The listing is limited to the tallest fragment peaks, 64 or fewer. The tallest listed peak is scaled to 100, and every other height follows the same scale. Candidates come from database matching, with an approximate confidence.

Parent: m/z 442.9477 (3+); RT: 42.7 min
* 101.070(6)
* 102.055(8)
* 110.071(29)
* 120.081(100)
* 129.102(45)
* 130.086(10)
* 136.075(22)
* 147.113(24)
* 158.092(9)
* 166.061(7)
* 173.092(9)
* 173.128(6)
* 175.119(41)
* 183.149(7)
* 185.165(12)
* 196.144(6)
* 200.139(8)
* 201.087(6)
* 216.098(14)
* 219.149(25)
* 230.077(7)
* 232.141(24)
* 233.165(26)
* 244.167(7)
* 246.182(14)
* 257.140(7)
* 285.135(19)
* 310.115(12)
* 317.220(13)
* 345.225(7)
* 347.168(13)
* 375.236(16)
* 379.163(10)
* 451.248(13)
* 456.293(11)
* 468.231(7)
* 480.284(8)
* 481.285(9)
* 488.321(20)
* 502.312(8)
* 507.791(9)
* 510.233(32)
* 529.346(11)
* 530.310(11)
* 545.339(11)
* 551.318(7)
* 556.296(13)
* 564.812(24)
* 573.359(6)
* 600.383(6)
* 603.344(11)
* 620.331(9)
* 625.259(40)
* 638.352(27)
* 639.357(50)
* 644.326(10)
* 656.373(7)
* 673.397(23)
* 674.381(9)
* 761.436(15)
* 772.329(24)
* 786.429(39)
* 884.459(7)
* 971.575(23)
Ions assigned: y1 at 175.119, y8 at 971.575, y4 at 488.321, y3 at 375.236, y6 at 761.436, y1-NH3 at 158.092
Candidate: VKKPIC[Carbamidomethyl]LLSIR, strong
Molecular formula: C60H111N17O14S | Calculated mass: 1325.8217 Da | Mass error: -0.3 ppm | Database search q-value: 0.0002 | Protein: SWI2/SNF2 Brahma-like putative (TGME49_278440, S8GAJ1) | Protein positions: 2075-2085 | Organism: Toxoplasma gondii | Residues the ladder does not order: V1-K3, P4-I5, C6-L7, S9-I10
Probably mixed in: VFSAYGIK (2+, m/z 442.75): y1 at 147.113, y3 at 317.220, y4 at 480.284, y5 at 551.318, y6 at 638.352

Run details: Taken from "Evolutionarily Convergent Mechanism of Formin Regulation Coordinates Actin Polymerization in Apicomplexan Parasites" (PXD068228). The sample was taken from Toxoplasma gondii ME49. The sample: strain: ME49; extract: in-gel tryptic digest. The protein sample was treated with trypsin for digestion. The peptides were measured on Orbitrap Eclipse.